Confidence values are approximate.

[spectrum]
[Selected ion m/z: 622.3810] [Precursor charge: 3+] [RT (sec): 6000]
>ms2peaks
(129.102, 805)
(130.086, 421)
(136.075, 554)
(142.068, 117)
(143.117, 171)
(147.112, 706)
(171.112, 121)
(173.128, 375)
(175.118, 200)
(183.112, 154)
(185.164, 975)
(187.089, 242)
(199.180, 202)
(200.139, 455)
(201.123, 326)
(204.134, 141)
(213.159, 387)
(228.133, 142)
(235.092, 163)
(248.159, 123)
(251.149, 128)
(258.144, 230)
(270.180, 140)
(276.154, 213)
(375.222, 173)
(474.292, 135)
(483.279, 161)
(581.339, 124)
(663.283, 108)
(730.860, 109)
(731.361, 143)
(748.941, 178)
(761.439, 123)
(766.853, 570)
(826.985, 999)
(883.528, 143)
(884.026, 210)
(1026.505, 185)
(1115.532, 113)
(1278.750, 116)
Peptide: VLGVQRPLLQSTVVVEK (prob. 0.99)
PTMs: none | Calculated monoisotopic mass: 1864.1146 Da | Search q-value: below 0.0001 | From protein: Exocyst complex component Sec8 (EXOC4, A0A671Z1S1) | Position in protein: 575-591 | Residues the ladder does not order: Q5-Q10, S11-V13
Marked peaks:
129.102: y1-H2O
130.086: y1-NH3
143.117: internal LG-CO
147.112: y1
171.112: internal LG
173.128: internal TV-CO
183.112: internal TV-H2O
185.164: a2
200.139: internal VQ-CO
201.123: internal TV
213.159: b2
228.133: internal VQ
258.144: y2-H2O
270.180: b3
276.154: y2
375.222: y3
474.292: y4
748.941: y13++
761.439: y7
826.985: y15++
883.528: y16++
884.026: y16++ isotope

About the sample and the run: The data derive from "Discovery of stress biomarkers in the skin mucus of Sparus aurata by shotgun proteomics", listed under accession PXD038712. The analysed material came from Sparus aurata. The sample: material: skin mucus; treatment: hypoxia. Digestion of the proteins employed trypsin. The mass spectrometer used for acquisition was Q Exactive.